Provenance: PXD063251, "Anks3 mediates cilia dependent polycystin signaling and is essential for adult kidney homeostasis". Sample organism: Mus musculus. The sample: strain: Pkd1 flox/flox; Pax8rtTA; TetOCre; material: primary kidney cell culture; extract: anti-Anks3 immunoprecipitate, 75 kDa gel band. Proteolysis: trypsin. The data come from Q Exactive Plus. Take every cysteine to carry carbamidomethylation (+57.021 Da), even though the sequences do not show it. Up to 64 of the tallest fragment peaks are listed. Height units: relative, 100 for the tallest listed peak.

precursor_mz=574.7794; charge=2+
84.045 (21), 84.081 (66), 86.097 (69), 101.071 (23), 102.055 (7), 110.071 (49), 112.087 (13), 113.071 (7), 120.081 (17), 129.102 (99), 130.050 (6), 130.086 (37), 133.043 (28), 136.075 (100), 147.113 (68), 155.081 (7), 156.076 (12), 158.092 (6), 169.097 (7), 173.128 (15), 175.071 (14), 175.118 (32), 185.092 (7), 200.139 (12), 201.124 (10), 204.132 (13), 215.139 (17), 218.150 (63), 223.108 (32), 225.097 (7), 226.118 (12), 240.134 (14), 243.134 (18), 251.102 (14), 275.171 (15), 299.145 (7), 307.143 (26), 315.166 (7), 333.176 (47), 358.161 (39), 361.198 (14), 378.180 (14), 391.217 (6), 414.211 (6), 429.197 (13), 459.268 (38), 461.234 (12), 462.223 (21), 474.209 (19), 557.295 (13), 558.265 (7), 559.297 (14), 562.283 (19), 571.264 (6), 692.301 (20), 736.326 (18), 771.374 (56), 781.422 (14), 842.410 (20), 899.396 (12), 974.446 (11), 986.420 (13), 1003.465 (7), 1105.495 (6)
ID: RPFSAPDACK
Chance of being right: 90%
Alternatives: nothing close
Elemental formula: C49H77N15O15S
Calculated mass: 1147.5444 Da
Precursor mass error: -0.2 ppm
Bonds covered: 4 of 9
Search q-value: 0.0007
From protein: Netrin-4 (Ntn4, Q9JI33)
Residues: 384-393
Residues whose order the peaks leave open: R1-A5, P6-D7
Marked peaks:
84.045 21 ?
84.081 66 immonium K-NH3
86.097 69 ?
101.071 23 ?
102.055 7 ?
110.071 49 ?
112.087 13 immonium R-NH3
113.071 7 ?
120.081 17 immonium F
129.102 99 y1-H2O
130.050 6 ?
130.086 37 y1-NH3
133.043 28 immonium C(cam)
136.075 100 ?
147.113 68 y1
155.081 7 ?
156.076 12 ?
158.092 6 ?
169.097 7 ?
173.128 15 ?
175.071 14 ?
175.118 32 ?
185.092 7 ?
200.139 12 ?
201.124 10 ?
204.132 13 ?
215.139 17 ?
218.150 63 ?
223.108 32 ?
225.097 7 ?
226.118 12 ?
240.134 14 ?
243.134 18 ?
251.102 14 ?
275.171 15 ?
299.145 7 ?
307.143 26 y2
315.166 7 ?
333.176 47 ?
358.161 39 ?
361.198 14 ?
378.180 14 y3
391.217 6 ?
414.211 6 ?
429.197 13 ?
459.268 38 ?
461.234 12 ?
462.223 21 ?
474.209 19 ?
557.295 13 ?
558.265 7 ?
559.297 14 b5
562.283 19 ?
571.264 6 ?
692.301 20 ?
736.326 18 ?
771.374 56 b7
781.422 14 ?
842.410 20 b8
899.396 12 ?
974.446 11 y9-H2O
986.420 13 ?
1003.465 7 ?
1105.495 6 ?